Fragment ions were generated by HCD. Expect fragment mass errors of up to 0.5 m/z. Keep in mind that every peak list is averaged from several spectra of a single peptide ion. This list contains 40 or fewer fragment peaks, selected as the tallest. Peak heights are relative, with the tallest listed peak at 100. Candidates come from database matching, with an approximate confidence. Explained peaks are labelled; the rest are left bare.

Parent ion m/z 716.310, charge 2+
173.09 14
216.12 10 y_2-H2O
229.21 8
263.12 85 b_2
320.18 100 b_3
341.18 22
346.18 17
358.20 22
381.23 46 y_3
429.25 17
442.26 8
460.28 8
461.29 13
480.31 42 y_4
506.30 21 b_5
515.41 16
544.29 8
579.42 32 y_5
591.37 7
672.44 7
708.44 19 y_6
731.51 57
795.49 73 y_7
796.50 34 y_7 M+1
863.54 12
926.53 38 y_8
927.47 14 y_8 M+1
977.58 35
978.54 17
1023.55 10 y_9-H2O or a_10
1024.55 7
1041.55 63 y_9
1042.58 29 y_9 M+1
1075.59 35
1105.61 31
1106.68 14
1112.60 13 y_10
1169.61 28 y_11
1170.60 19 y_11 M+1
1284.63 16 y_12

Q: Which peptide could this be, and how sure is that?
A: FDGADMSEVVM(ox)SK - 99%

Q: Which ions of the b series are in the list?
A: b2, b3 and b5.

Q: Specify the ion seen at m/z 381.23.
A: Ion y_3 is the peak at m/z 381.23: the last 3 residues (MSK), charge 1+.

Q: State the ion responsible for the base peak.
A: m/z 320.18 is identified as b_3, representing the first 3 residues (FDG), charge 1+.